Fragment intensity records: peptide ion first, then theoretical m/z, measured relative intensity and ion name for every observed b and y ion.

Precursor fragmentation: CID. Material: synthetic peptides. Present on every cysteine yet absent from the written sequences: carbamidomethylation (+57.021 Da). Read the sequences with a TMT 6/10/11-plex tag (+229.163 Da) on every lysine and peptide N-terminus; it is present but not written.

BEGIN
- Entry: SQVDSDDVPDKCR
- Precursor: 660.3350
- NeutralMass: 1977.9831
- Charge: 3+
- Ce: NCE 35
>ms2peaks
317.202 (rel. 0.01) [b1]
346.707 (rel. 0.20) [y3^2]
404.221 (rel. 0.02) [y4^2]
445.261 (rel. 0.03) [b2]
452.747 (rel. 0.09) [y5^2]
502.281 (rel. 1.00) [y6^2]
544.329 (rel. 0.03) [b3]
559.795 (rel. 0.15) [y7^2]
822.928 (rel. 0.01) [b11^2]
861.415 (rel. 0.09) [b6]
902.943 (rel. 0.02) [b12^2]
904.487 (rel. 0.04) [y5]
976.442 (rel. 0.30) [b7]
1075.510 (rel. 0.02) [b8]
1287.590 (rel. 0.03) [b10]
END

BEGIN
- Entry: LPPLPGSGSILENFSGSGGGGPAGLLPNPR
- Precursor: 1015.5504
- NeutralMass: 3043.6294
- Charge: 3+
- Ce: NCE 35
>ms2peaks
343.254 (rel. 0.51) [b1]
386.215 (rel. 0.02) [y3]
440.307 (rel. 0.01) [b2]
483.267 (rel. 1.00) [y4]
581.820 (rel. 0.01) [y13^2]
596.352 (rel. 0.61) [y5]
625.336 (rel. 0.01) [y14^2]
650.444 (rel. 0.39) [b4]
653.847 (rel. 0.03) [y15^2]
697.363 (rel. 0.03) [y16^2]
709.436 (rel. 0.05) [y6]
747.497 (rel. 0.03) [b5]
766.457 (rel. 0.20) [y7]
770.897 (rel. 0.07) [y17^2]
804.518 (rel. 0.02) [b6]
827.918 (rel. 0.06) [y18^2]
837.494 (rel. 0.02) [y8]
891.550 (rel. 0.05) [b7]
892.440 (rel. 0.04) [y19^2]
934.547 (rel. 0.15) [y9]
948.572 (rel. 0.06) [b8]
948.982 (rel. 0.04) [y20^2]
991.568 (rel. 0.12) [y10]
1035.604 (rel. 0.02) [b9]
1048.590 (rel. 0.07) [y11]
1049.040 (rel. 0.04) [y22^2]
1105.611 (rel. 0.07) [y12]
1121.067 (rel. 0.02) [y24^2]
1148.688 (rel. 0.11) [b10]
1149.577 (rel. 0.06) [y25^2]
1162.633 (rel. 0.09) [y13]
1198.104 (rel. 0.02) [y26^2]
1249.665 (rel. 0.04) [y14]
1254.646 (rel. 0.02) [y27^2]
1261.772 (rel. 0.09) [b11]
1306.686 (rel. 0.06) [y15]
1351.698 (rel. 0.02) [y29^2]
1390.814 (rel. 0.10) [b12]
1393.718 (rel. 0.04) [y16]
1504.857 (rel. 0.05) [b13]
1540.787 (rel. 0.03) [y17]
1651.926 (rel. 0.08) [b14]
1654.830 (rel. 0.03) [y18]
1738.958 (rel. 0.05) [b15]
1896.956 (rel. 0.01) [y20]
1997.054 (rel. 0.01) [b19]
END

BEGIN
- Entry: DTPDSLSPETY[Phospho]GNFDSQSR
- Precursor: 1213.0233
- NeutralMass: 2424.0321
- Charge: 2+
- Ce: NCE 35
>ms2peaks
345.197 (rel. 0.08) [b1]
390.210 (rel. 0.01) [y3]
446.245 (rel. 0.17) [b2]
477.242 (rel. 0.51) [y4]
543.298 (rel. 0.01) [b3]
592.269 (rel. 0.04) [y5]
658.325 (rel. 1.00) [b4]
739.337 (rel. 0.06) [y6]
740.791 (rel. 0.02) [y12^2]
745.357 (rel. 0.15) [b5]
784.307 (rel. 0.01) [y13^2]
840.849 (rel. 0.14) [y14^2]
853.380 (rel. 0.04) [y7]
858.441 (rel. 0.36) [b6]
910.401 (rel. 0.16) [y8]
941.878 (rel. 0.01) [y16^2]
945.473 (rel. 0.67) [b7]
990.405 (rel. 0.02) [y17^2]
1040.928 (rel. 0.04) [y18^2]
1042.525 (rel. 0.06) [b8]
1153.431 (rel. 0.15) [y9]
1171.568 (rel. 0.25) [b9]
1254.479 (rel. 0.28) [y10]
1272.616 (rel. 0.05) [b10]
1383.521 (rel. 0.08) [y11]
1480.574 (rel. 0.74) [y12]
1515.645 (rel. 0.04) [b11]
1567.606 (rel. 0.33) [y13]
1572.667 (rel. 0.02) [b12]
1680.690 (rel. 0.06) [y14]
1686.710 (rel. 0.03) [b13]
1767.722 (rel. 0.61) [y15]
1833.778 (rel. 0.04) [b14]
1882.749 (rel. 0.08) [y16]
1948.805 (rel. 0.31) [b15]
1979.802 (rel. 0.13) [y17]
END

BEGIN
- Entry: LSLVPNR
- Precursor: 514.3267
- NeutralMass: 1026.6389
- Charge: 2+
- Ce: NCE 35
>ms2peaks
175.119 (rel. 0.12) [y1]
343.254 (rel. 0.20) [b1]
386.215 (rel. 0.17) [y3]
430.286 (rel. 0.13) [b2]
485.283 (rel. 0.09) [y4]
543.370 (rel. 0.39) [b3]
598.367 (rel. 0.10) [y5]
642.439 (rel. 1.00) [b4]
685.399 (rel. 0.48) [y6]
739.492 (rel. 0.01) [b5]
853.534 (rel. 0.21) [b6]
END

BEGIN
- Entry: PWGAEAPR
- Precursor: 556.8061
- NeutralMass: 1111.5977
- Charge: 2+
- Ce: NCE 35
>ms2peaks
175.119 (rel. 0.10) [y1]
272.172 (rel. 0.07) [y2]
327.223 (rel. 0.01) [b1]
343.209 (rel. 0.66) [y3]
472.251 (rel. 0.03) [y4]
513.302 (rel. 0.12) [b2]
570.324 (rel. 0.06) [b3]
600.310 (rel. 0.18) [y6]
641.361 (rel. 0.15) [b4]
770.403 (rel. 1.00) [b5]
786.389 (rel. 0.11) [y7]
841.441 (rel. 0.53) [b6]
938.493 (rel. 0.08) [b7]
END